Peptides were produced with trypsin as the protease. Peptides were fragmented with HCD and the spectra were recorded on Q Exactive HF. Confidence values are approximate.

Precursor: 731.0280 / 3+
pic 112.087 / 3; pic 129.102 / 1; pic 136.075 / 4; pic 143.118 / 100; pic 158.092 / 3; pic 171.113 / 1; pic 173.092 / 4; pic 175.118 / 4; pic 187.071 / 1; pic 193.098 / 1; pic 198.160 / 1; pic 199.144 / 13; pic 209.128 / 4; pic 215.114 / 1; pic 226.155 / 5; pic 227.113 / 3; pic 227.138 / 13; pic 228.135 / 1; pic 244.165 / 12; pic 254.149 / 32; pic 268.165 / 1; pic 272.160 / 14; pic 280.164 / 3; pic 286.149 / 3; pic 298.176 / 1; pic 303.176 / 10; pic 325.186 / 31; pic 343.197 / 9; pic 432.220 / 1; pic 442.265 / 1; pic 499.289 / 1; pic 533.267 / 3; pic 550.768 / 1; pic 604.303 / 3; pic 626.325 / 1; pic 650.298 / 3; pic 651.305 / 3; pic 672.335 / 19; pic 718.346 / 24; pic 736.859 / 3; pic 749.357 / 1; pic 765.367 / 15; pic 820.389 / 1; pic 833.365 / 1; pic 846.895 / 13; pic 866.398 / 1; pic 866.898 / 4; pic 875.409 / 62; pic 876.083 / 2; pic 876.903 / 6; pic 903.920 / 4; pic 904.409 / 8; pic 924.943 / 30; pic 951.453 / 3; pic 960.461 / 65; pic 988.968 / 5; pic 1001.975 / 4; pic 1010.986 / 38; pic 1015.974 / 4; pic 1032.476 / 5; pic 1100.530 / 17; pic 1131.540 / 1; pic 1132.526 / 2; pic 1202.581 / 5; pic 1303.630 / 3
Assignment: (cam)-ITAVGYGESRPVADNATEAGR
Posterior probability: 0.90
Not ruled out: none found
Mods: carbamidomethylation on the N-terminus
Chemical formula: C91H147N29O34
Calculated monoisotopic mass: 2190.0665 Da
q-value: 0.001
Neutral mass: 2190.062 Da
Peak annotations:
112.087	immonium R-NH3
136.075	immonium Y
143.118	a1
158.092	y1-NH3
171.113	b1
173.092	int. TA
175.118	y1
187.071	int. GE
215.114	y2-NH3
228.135	int. AVG
244.165	a2
254.149	b2-H2O
268.165	int. PVA
272.160	b2
286.149	y3-NH3
303.176	y3
325.186	b3-H2O
343.197	b3
432.220	y4
442.265	b4
499.289	b5
533.267	y5
550.768	y11(2+)
604.303	y6
672.335	y13(2+)
718.346	y7
736.859	y14(2+)
765.367	y15(2+)
833.365	y8
846.895	y16(2+)
866.398	y17-H2O(2+)
866.898	y17-NH3(2+)
875.409	y17(2+)
904.409	y9
924.943	y18(2+)
951.453	y19-H2O(2+)
960.461	y19(2+)
1001.975	y20-H2O(2+)
1010.986	y20(2+)
1100.530	y11